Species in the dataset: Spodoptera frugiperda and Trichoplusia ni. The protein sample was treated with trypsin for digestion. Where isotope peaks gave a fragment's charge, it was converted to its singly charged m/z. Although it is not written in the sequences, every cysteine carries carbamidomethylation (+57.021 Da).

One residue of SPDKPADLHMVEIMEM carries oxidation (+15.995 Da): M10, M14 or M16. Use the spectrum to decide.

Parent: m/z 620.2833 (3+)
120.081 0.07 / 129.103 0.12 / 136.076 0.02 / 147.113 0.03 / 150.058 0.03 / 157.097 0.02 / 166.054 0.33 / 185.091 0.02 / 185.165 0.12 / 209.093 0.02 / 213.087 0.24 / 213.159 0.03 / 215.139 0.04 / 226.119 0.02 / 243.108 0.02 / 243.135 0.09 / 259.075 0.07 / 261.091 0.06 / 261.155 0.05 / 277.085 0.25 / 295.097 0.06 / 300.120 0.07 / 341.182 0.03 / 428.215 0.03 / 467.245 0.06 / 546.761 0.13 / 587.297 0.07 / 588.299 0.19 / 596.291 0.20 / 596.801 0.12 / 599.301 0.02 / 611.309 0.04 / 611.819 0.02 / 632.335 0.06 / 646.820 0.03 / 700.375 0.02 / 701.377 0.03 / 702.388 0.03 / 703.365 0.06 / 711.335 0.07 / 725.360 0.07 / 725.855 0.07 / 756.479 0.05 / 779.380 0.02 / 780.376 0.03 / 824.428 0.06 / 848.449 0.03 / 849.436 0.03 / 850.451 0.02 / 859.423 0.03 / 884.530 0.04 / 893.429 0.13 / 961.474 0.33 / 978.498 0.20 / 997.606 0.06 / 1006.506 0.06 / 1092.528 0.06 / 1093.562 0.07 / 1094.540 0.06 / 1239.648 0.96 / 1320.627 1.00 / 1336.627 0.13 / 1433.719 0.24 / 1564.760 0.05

M16 is the site: SPDKPADLHMVEIMEM(+15.99). Checked against y1 at 166.054, y2 at 295.097 and b14 at 1564.760: M16 fits, no fit for M14. On the basis of y1 at 166.054, b12 at 1320.627 and b13 at 1433.719, the site that fits is M16, not M10.

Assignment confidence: 98%
Annotated peaks: 1320.627 (b12), 166.054 (y1), 961.474 (b9), 277.085 (y2-H2O), 1433.719 (b13), 213.087 (internal PD), 596.291 (b11(2+)), 546.761 (b10(2+)), 243.135 (internal EI), 711.335 (b7), 300.120 (b3), 587.297 (b11-H2O(2+)), 824.428 (b8), 295.097 (y2), 261.091 (internal ME), 1092.528 (b10), 1564.760 (b14), 215.139 (internal EI-CO), 341.182 (internal PDK), 428.215 (b4), 780.376 (y13(2+)), 185.091 (b2), 157.097 (a2)